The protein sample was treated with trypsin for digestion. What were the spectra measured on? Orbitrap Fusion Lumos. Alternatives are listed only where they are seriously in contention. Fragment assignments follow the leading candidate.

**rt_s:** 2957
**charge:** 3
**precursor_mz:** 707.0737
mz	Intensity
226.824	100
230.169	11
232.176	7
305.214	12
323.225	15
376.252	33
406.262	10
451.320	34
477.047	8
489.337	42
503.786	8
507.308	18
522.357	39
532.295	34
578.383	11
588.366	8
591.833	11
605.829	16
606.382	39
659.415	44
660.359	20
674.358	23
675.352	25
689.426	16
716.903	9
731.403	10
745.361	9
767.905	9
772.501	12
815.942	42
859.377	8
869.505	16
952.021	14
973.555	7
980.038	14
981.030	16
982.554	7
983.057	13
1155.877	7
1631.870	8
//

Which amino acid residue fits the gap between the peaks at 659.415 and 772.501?
The residue mass of leucine or isoleucine (L/I) is 113.084, which matches the gap of 113.086.

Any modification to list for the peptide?
Yes, list a TMTpro tag on the N-terminus and a TMTpro tag on K14.

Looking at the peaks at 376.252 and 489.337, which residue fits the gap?
The two peaks differ by 113.085; this matches leucine or isoleucine (L/I), residue mass 113.084.

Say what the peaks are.
451.32 y1 | 522.36 y2 | 659.42 y3 | 772.50 y4 | 815.94 y12++ | 376.25 b1 | 489.34 b2 | 869.51 b6 | 503.79 b7++ | 532.30 b8++ | 605.83 b9++ | 674.36 b10++ | 305.21 whole tag

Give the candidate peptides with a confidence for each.
(tmtpro)-ALPPGEHGFHIHAK(tmtpro) (very strong)

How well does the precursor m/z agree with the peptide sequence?
Referenced to the computed m/z of 707.0734, the error is +0.4 ppm.